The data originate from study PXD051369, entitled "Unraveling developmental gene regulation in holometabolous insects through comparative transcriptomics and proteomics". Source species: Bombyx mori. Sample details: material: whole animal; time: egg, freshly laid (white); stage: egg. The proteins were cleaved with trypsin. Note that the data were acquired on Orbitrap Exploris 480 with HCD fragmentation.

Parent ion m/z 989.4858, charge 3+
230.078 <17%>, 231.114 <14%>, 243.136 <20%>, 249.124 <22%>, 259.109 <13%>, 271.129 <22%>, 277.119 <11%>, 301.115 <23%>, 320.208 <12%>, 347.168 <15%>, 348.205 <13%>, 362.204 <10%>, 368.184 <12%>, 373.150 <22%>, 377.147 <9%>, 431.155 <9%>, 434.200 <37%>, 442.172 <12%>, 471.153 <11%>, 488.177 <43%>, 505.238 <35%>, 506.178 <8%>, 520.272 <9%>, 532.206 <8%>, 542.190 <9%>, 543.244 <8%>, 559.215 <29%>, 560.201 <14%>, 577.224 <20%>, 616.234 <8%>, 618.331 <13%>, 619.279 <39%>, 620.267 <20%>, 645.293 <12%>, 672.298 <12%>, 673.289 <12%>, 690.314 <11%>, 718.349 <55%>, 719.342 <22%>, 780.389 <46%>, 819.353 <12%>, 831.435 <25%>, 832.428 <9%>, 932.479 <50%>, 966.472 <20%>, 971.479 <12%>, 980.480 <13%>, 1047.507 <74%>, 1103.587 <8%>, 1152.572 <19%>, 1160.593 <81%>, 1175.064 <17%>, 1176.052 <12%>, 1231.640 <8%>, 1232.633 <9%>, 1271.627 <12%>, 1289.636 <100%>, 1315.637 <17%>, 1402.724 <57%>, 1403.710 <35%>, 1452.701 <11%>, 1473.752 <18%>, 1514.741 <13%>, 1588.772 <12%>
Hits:
* [Acetyl]-VEPLHPDQDQTLVHYSVWPYSASQK: tentative
Fragment annotation:
  243.136 a2
  271.129 b2
  348.205 internal PLH
  362.204 y3
  368.184 b3
  520.272 y5
  618.331 b5
  718.349 y12-NH3^2+
  780.389 y7
  966.472 y8
  1152.572 y10
  1175.064 y20^2+
  1315.637 y11
  1452.701 y12
  1514.741 b13